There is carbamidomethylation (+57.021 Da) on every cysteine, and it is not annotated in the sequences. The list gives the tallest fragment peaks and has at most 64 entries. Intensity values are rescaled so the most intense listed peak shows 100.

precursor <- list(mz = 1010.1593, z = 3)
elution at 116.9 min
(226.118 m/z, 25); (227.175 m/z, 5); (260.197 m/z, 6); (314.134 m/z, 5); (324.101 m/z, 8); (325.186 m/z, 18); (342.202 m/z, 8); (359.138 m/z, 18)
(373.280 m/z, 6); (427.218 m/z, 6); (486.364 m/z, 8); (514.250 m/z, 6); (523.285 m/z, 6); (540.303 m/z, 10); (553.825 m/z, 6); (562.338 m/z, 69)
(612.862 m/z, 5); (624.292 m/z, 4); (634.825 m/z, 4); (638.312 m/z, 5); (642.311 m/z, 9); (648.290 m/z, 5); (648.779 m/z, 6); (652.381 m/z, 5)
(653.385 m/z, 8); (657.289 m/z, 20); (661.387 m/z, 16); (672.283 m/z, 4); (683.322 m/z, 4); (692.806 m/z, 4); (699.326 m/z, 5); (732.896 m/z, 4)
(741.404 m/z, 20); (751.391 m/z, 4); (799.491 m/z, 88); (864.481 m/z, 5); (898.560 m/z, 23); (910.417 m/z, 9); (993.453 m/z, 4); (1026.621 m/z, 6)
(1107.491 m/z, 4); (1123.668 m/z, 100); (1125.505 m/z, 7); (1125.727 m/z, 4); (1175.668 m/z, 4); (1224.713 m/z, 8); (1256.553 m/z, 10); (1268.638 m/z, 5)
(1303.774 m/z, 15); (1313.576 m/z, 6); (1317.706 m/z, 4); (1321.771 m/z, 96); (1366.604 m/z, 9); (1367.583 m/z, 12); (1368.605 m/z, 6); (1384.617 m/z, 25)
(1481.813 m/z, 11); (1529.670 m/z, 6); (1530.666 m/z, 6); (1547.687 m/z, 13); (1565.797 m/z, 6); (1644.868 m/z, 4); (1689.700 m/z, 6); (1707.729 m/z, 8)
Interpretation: LLDGDQGPNTGGMGAYCPTPQVPTDLLLK
ID confidence: 99%
Chemical formula: C131H210N34O44S2; Monoisotopic mass: 3027.4682 Da; Precursor mass error: -4.0 ppm; Neutral mass: 3027.456 Da; Stretches of unproven order: G4-D5, P8-N9, T10-G12, P23-D25, L28-K29
Assignments: 260.197 = y2, 373.280 = y3, 486.364 = y4, 799.491 = y7, 898.560 = y8, 1026.621 = y9, 1123.668 = y10, 562.338 = y10(2+), 1224.713 = y11, 612.862 = y11(2+), 1321.771 = y12, 661.387 = y12(2+), 1481.813 = y13, 741.404 = y13(2+), 1644.868 = y14, 227.175 = b2, 342.202 = b3, 514.250 = b5, 642.311 = b6, 699.326 = b7, 910.417 = b9, 1125.505 = b12, 1256.553 = b13, 1313.576 = b14, 1384.617 = b15, 1547.687 = b16, 553.825 = y10-NH3(2+), 652.381 = y12-H2O(2+), 732.896 = y13-NH3(2+), 624.292 = b6-H2O, 993.453 = b10-H2O, 1366.604 = b15-H2O, 1367.583 = b15-NH3, 1529.670 = b16-H2O, 1530.666 = b16-NH3, 1689.700 = b17-H2O, 226.118 = int. PQ, 314.134 = int. PTD, 324.101 = int. YC, 325.186 = int. PQV, 359.138 = int. CPT, 427.218 = int. PTDL, 523.285 = int. PTPQV, 540.303 = int. PTDLL, 638.312 = int. PQVPTD, 653.385 = int. PTDLLL

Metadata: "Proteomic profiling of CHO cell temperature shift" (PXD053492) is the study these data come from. The sample material stems from Cricetulus griseus. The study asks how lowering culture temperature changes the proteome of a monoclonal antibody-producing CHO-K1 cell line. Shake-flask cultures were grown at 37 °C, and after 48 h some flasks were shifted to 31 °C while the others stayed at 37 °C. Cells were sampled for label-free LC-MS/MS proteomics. Conditions of this sample: strain: CHO-K1 (monoclonal antibody producing); material: cells; medium: SFM-II; treatment: 37 °C (no shift). Protease for the digest: trypsin. Instrument = Orbitrap Eclipse; fragmentation = HCD.